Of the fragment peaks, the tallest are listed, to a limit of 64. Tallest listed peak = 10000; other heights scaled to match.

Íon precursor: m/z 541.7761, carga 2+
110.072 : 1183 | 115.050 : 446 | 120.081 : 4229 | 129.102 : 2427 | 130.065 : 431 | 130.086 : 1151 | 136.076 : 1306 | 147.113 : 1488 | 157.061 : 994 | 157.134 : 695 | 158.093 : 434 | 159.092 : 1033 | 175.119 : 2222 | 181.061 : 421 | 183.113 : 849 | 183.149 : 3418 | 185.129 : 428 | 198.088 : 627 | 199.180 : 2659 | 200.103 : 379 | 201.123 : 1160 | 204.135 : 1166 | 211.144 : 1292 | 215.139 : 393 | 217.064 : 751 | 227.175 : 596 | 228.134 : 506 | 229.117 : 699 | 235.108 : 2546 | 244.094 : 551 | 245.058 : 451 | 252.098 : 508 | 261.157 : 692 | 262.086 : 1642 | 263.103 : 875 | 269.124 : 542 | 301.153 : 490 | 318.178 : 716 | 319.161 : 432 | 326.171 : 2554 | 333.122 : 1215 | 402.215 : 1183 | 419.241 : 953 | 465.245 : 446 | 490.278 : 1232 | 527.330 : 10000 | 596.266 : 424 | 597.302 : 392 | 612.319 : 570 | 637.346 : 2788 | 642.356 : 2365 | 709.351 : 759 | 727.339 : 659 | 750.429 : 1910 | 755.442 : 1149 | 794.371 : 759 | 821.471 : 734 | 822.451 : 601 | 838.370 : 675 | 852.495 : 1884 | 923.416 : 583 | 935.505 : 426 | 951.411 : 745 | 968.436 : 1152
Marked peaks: 175.119 [y1 +R], 419.241 [y3 +PF], 490.278 [y4 +A], 637.346 [y5 +F], 750.429 [y6 +L], 821.471 [y7 +A], 935.505 [y8 +N], 262.086 [b2 +M(+15.99)N], 333.122 [b3 +A], 158.093 [y1-NH3], 402.215 [y3-NH3], 198.088 [b2-CH4SO], 245.058 [b2-NH3], 269.124 [b3-CH4SO], 120.081 [F immonium]
ID: M(+15.99)NALFAPFR (almost certain)
PTMs: oxidation on M1 | Formula: C50H75N13O12S | Error: -0.2 ppm | Intensity explained: 26% | Bond coverage: 7 of 8 | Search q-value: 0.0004 | Precursor neutral mass: 1081.538 Da

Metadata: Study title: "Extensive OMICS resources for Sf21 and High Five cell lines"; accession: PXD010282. Species listed for the study: Spodoptera frugiperda and Trichoplusia ni. The sample: strain: Sf21; material: cells; extract: tryptic peptides, high pH reversed-phase prefractionated; method: MaxQuant Andromeda peak list, HCD FTMS. Cleavage enzyme: trypsin. Fragment peaks have been charge-reduced to 1+ wherever their charge could be determined.